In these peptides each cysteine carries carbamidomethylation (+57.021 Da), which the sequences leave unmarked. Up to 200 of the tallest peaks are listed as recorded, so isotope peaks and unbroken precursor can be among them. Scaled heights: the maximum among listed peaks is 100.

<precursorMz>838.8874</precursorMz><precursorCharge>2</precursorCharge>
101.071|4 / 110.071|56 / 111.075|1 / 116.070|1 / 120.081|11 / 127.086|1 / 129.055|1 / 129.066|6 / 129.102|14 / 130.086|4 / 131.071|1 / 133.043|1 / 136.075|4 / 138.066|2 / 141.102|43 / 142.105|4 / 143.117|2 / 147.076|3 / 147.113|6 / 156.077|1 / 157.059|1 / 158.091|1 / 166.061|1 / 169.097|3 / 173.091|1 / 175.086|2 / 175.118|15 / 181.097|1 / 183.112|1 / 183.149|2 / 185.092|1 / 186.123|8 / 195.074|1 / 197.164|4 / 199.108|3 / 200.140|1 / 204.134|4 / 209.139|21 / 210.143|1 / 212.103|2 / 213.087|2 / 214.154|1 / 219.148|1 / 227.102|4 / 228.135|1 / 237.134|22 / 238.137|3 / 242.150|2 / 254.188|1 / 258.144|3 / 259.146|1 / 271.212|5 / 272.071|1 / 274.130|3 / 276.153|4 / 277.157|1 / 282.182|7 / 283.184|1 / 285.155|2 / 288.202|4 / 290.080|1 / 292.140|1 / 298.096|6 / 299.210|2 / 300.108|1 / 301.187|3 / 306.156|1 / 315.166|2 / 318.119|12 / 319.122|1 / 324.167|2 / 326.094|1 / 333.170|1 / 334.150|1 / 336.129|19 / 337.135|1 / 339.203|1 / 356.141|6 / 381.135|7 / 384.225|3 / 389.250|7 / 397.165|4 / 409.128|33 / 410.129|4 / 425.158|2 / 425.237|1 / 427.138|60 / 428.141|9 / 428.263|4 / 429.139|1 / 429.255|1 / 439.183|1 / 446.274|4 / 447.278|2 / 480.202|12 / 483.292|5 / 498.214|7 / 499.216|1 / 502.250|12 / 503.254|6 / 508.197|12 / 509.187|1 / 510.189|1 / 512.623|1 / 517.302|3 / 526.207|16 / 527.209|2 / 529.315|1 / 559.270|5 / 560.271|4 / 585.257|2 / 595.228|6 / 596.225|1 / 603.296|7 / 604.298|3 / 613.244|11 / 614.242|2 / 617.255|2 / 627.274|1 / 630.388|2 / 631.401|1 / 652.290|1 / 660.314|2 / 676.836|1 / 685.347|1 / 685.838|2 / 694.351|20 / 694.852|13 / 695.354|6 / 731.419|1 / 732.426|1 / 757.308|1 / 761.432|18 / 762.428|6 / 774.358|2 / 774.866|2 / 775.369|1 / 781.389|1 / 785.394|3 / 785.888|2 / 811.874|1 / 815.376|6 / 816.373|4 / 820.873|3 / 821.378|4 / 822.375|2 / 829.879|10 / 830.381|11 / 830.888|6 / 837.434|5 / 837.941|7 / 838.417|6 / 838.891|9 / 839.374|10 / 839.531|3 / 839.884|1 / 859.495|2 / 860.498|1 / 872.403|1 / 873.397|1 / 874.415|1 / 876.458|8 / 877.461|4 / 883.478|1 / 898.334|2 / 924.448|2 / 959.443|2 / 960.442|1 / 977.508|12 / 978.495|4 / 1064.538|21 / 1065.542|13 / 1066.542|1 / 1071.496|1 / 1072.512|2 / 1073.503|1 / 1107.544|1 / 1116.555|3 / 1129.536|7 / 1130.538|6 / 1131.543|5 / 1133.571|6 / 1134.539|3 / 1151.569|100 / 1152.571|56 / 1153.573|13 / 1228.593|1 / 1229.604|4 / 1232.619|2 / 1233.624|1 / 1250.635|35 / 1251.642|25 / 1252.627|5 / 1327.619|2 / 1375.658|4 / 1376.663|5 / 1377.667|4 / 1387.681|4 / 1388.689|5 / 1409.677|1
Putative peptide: ECHVSSTDMLQTIR 0.99
PTMs: only the fixed ones | Theoretical neutral mass: 1675.7658 Da | Cleavages seen: 11 of 13
Interpreted peaks: 101.071: immonium Q; 110.071: immonium H; 111.075: immonium H isotope; 133.043: immonium C(cam); 158.091: y1-NH3; 175.118: y1; 209.139: internal HV-CO; 210.143: internal HV-CO isotope; 214.154: internal LQ-CO; 237.134: internal HV; 238.137: internal HV isotope; 242.150: internal LQ; 272.071: b2-H2O; 288.202: y2; 290.080: b2; 298.096: internal CH; 306.156: internal HVS-H2O; 324.167: internal HVS; 389.250: y3; 397.165: internal CHV; 409.128: b3-H2O; 410.129: b3-H2O isotope; 427.138: b3; 428.141: b3 isotope; 498.214: a4; 499.216: a4 isotope; 508.197: b4-H2O; 526.207: b4; 527.209: b4 isotope; 595.228: b5-H2O; 613.244: b5; 614.242: b5 isotope; 630.388: y5; 685.347: y12-H2O 2+; 685.838: y12-NH3 2+; 694.351: y12 2+; 694.852: y12 2+ isotope; 695.354: y12 2+ 2nd isotope; 761.432: y6; 762.428: y6 isotope; 829.879: prec-H2O 2+; 830.381: prec-H2O 2+ isotope; 830.888: prec-H2O 2+ 2nd isotope; 838.891: prec 2+; 876.458: y7; 877.461: y7 isotope; 898.334: b8-H2O; 977.508: y8; 1064.538: y9; 1065.542: y9 isotope; 1066.542: y9 2nd isotope; 1134.539: y10-NH3; 1151.569: y10; 1152.571: y10 isotope; 1153.573: y10 2nd isotope; 1232.619: y11-H2O; 1233.624: y11-H2O isotope; 1250.635: y11; 1251.642: y11 isotope

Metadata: The sample analysed here came from Homo sapiens. Which fragmentation method? HCD.